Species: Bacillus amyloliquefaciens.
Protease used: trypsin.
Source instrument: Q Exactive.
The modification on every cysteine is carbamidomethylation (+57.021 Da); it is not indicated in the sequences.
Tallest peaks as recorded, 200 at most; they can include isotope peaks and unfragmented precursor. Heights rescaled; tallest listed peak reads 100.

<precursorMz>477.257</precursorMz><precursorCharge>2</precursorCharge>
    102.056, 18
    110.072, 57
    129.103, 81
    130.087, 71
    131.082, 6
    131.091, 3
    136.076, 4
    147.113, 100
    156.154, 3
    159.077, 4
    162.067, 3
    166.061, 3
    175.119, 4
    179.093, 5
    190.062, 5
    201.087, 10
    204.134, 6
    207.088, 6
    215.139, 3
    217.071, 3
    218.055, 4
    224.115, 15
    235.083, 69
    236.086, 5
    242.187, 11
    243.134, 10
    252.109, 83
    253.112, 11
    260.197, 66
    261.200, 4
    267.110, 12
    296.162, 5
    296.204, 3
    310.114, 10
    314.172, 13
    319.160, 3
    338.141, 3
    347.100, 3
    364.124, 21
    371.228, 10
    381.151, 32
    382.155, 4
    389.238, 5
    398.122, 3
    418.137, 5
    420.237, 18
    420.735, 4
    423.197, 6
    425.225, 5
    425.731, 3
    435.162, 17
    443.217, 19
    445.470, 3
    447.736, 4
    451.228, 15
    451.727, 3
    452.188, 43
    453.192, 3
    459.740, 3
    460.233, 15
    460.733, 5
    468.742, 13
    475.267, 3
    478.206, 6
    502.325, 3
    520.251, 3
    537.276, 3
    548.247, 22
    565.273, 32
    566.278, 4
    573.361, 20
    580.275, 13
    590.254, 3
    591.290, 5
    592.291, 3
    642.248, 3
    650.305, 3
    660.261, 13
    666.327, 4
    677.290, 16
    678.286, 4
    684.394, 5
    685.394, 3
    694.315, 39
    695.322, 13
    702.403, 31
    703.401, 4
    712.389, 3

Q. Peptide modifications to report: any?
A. None to report.

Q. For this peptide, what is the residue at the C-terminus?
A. Lysine, symbol K.

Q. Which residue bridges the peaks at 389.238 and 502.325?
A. The spacing of 113.087 matches leucine or isoleucine (L/I), whose residue mass is 113.084.

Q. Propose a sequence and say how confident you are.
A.
1. NHEALEIK (0.99)

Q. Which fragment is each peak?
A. 102.06 is imm. E, 110.07 is imm. H, 129.10 is y1-H2O, 130.09 is y1-NH3, 131.09 is y1-NH3 iso1, 147.11 is y1, 201.09 is internal-EA, 215.14 is internal-LE-CO, 224.12 is a2, 235.08 is b2-NH3, 236.09 is b2-NH3 iso1, 242.19 is y2-H2O, 243.13 is internal-LE, 252.11 is b2, 253.11 is b2 iso1, 260.20 is y2, 261.20 is y2 iso1, 267.11 is internal-HE, 296.16 is internal-EAL-H2O, 314.17 is internal-EAL, 364.12 is b3-NH3, 371.23 is y3-H2O, 381.15 is b3, 382.16 is b3 iso1, 389.24 is y3, 420.24 is y7++, 420.74 is y7++ iso1, 435.16 is b4-NH3, 443.22 is internal-EALE, 451.23 is internal-HEAL, 452.19 is b4, 453.19 is b4 iso1, 468.74 is precursor-NH3++, 502.33 is y4, 537.28 is a5, 548.25 is b5-NH3, 565.27 is b5, 566.28 is b5 iso1, 573.36 is y5, 677.29 is b6-NH3, 684.39 is y6-H2O, 685.39 is y6-H2O iso1, 694.32 is b6, 695.32 is b6 iso1, 702.40 is y6, 703.40 is y6 iso1

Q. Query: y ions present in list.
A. y1, y2, y3, y4, y5, y6 and y7.